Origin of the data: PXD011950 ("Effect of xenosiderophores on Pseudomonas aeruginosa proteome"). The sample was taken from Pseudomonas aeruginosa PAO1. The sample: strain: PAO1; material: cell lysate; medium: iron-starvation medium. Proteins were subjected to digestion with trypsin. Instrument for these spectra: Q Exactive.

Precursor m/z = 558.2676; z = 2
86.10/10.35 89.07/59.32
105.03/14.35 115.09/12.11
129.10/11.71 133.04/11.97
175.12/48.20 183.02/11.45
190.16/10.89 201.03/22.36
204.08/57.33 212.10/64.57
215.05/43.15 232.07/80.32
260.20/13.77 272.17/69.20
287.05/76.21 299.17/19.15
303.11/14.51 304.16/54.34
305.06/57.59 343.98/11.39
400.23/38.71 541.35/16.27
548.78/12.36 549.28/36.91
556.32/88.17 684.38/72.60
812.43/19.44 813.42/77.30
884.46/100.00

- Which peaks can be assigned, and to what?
  y1 +R 175.12
y2 +P 272.17
y3 +Q 400.23
y5 +GV 556.32
y6 +Q 684.38
y7 +E 813.42
y8 +A 884.46
b2 +AC[Carbamidomethyl] 232.07
b3 +A 303.11
a2 204.08
immonium C(cam) 133.04

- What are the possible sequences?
  AC[Carbamidomethyl]AEQGVQPR [99%]

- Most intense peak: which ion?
  The signal at m/z 884.46 corresponds to y8, namely the last 8 residues (AEQGVQPR), charge 1+.